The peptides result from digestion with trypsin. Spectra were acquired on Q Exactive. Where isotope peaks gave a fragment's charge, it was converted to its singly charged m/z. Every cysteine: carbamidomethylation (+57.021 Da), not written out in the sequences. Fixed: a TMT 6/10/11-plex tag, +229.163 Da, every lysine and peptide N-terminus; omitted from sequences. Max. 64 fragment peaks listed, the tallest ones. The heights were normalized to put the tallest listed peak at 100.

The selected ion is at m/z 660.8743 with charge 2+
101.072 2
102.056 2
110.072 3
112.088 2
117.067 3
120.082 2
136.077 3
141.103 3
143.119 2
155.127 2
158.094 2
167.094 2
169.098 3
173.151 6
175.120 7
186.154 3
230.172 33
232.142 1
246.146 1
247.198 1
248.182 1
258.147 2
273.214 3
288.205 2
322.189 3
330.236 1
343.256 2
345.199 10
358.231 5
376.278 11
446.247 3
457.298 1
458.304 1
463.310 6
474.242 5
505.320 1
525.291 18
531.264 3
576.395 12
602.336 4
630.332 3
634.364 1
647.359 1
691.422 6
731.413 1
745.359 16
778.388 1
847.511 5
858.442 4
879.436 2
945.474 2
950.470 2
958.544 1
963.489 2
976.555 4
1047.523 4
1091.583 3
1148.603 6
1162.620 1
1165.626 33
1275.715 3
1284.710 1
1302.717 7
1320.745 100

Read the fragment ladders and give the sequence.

Precursor m/z = 660.8743, charge = 2+, neutral mass = 1319.734 Da.

y series | from C-terminus | start H2O + H+ (19.018):
y1 376.278: +357.260 = K(+229.16)
y2 463.310: +87.032 = S
y3 576.395: +113.085 = L/I
y4 691.422: +115.027 = D
y ion 847.511: +156.089 = a mass that would fit R, or G + V
y ion 976.555: +129.044 = perhaps E
Whole peptide (MH+) minus the last y ion: 344.19 = D with the terminal +229.16

Here is the b series, read from the N-terminus and starting from a proton (1.007):
b1 345.199: +344.192 = D with the terminal +229.16
b2 474.242: +129.043 = perhaps E
b3 531.264: +57.022 = G
b4 630.332: +99.068 = V
b5 745.359: +115.027 = D
b6 858.442: +113.083 = L/I
b7 945.474: +87.032 = S
From the last b ion up to MH+ less water: 357.26 = K(+229.16)

Putting the steps together: D{129.043}GVDLSK. This is not a full sequence. L stands for leucine or isoleucine, which have the same mass.

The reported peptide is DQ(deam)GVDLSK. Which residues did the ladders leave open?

Q(deam) accounts for the 129.043 gap (calc. 129.043).
The peptide's calculated mass is 1319.734 Da.

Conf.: confident, 99%
Identified fragments: 376.278 [y1] | 463.310 [y2] | 576.395 [y3] | 691.422 [y4] | 847.511 [y6] | 976.555 [y7] | 345.199 [b1] | 474.242 [b2] | 531.264 [b3] | 630.332 [b4] | 745.359 [b5] | 858.442 [b6] | 945.474 [b7] | 958.544 [y7-18] | 446.247 [a2] | 602.336 [a4] | 1320.745 [precursor] | 230.172 [whole tag]